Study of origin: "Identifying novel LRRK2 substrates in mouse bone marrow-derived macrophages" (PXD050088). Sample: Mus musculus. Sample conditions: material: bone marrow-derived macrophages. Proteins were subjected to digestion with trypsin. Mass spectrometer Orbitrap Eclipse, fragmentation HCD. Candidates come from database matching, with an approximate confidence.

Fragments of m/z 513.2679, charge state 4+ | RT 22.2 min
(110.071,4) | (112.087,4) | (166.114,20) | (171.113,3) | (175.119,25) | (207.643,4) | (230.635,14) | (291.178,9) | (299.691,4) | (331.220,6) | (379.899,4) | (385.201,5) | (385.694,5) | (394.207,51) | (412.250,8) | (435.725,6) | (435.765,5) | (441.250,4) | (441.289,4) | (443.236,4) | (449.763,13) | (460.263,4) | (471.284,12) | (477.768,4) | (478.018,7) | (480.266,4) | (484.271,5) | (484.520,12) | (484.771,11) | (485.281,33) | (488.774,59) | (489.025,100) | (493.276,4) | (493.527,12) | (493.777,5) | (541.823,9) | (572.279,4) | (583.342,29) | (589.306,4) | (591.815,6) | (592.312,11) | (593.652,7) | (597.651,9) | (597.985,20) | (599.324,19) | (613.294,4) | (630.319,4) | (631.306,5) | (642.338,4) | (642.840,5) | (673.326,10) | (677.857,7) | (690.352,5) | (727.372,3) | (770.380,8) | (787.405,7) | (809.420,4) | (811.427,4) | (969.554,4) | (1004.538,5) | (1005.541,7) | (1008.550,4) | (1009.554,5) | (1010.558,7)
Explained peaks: {"immonium H": 110.07, "immonium R-NH3": 112.09, "y2^2+": 166.11, "y1": 175.12, "y3^2+": 230.64, "b2-NH3^2+": 291.18, "b2^2+": 299.69, "y2": 331.22, "y6-H2O^2+": 385.20, "y6-NH3^2+": 385.69, "y6^2+": 394.21, "y7-H3PO4^2+": 435.73, "b6-NH3^2+": 441.25, "y3-NH3": 443.24, "b6^2+": 449.76, "y3": 460.26, "b7^2+": 485.28, "precursor-H3PO4^4+": 488.77, "precursor-H3PO4^4+ isotope": 489.03, "b8^2+": 541.82, "y4-NH3": 572.28, "b9-H3PO4^2+": 583.34, "y4": 589.31, "y11-H3PO4^2+": 591.82, "internal PTEER": 613.29, "y12-H3PO4^2+": 642.34, "y12-H3PO4^2+ isotope": 642.84, "y5-NH3": 673.33, "y13-H3PO4^2+": 677.86, "y5": 690.35, "y6-NH3": 770.38, "y6": 787.41, "b13-H3PO4^2+": 811.43, "b7": 969.55}
Leading candidate: [TMTpro]-HRATGAALT[Phospho]PTEERR (prob. 0.99)
Chemical formula: C76[13C]7H142N27[15N]2O29P
Intensity explained: 69%
Bond coverage: 10 of 14
Protein match: Unconventional myosin-IXb (Myo9b, Q9QY06)
Residues: 1309-1323